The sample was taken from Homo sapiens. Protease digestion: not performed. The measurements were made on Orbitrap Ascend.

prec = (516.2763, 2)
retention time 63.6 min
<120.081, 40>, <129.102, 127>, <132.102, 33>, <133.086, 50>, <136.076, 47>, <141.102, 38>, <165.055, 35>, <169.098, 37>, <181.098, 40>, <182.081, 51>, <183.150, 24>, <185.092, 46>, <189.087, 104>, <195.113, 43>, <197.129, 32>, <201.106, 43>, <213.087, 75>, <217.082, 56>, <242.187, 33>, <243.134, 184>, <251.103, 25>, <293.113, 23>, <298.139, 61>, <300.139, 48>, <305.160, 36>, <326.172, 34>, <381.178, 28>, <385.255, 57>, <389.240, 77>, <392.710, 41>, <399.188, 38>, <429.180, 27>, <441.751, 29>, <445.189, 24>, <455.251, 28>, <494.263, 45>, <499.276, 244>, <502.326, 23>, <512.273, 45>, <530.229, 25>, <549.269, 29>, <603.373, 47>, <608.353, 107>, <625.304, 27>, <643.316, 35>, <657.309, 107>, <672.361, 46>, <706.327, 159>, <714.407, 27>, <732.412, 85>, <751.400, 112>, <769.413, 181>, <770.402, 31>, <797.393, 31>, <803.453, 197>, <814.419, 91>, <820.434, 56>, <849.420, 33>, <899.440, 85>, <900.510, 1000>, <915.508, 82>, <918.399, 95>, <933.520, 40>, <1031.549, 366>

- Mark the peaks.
  132.102: y1, 389.240: y3, 502.326: y4, 603.373: y5, 732.412: y6, 803.453: y7, 900.510: y8, 300.139: b3, 429.180: b4, 530.229: b5, 643.316: b6, 243.134: y2-H2O, 714.407: y6-H2O, 441.751: y8-H2O++, 625.304: b6-H2O, 201.106: a2, 1031.549: p, 298.139: int. PAE, 399.188: int. PAET, 512.273: int. PAETI

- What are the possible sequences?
  MPAETIKEL
Reliability: 99%
Probable co-eluting peptide: DPIHGHIEL (2+), giving 213.087: b2, 326.172: b3, 657.309: b6, 899.440: b8, 915.508: y8